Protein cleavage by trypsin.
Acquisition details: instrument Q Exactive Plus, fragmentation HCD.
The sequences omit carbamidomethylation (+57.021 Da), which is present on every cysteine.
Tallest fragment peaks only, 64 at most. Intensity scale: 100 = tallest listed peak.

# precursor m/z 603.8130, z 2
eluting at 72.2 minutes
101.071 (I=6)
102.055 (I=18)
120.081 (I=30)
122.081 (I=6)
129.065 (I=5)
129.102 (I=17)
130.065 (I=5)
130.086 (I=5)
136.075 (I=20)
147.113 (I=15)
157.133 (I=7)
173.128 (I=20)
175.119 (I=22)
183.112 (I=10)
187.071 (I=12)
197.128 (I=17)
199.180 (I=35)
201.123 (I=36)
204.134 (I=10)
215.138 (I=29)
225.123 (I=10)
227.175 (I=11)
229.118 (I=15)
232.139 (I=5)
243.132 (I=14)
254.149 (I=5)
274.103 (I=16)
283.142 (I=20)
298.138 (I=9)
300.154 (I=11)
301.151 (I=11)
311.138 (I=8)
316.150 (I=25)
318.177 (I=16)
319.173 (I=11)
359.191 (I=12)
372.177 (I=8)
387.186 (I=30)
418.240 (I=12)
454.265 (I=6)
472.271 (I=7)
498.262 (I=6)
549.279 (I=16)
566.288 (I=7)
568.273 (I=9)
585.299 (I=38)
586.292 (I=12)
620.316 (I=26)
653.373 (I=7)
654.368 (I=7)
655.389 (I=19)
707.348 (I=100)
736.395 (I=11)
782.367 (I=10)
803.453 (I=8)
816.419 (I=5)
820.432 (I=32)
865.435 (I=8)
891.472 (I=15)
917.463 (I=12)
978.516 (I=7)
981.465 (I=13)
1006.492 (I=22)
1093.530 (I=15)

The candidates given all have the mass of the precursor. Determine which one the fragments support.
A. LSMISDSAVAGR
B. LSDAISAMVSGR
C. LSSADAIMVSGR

LSDAISAMVSGR, candidate B. Ion matches (b and y): 5 for A, 14 for B and 9 for C.

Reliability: firm, 99%
Matched peaks: {"175.119": "y1", "232.139": "y2", "319.173": "y3", "418.240": "y4", "549.279": "y5", "620.316": "y6", "707.348": "y7", "820.432": "y8", "891.472": "y9", "1006.492": "y10", "1093.530": "y11", "201.123": "b2", "316.150": "b3", "387.186": "b4", "183.112": "b2-H2O", "298.138": "b3-H2O", "173.128": "a2", "359.191": "a4", "187.071": "DA internal", "274.103": "SDA internal", "300.154": "DAI internal"}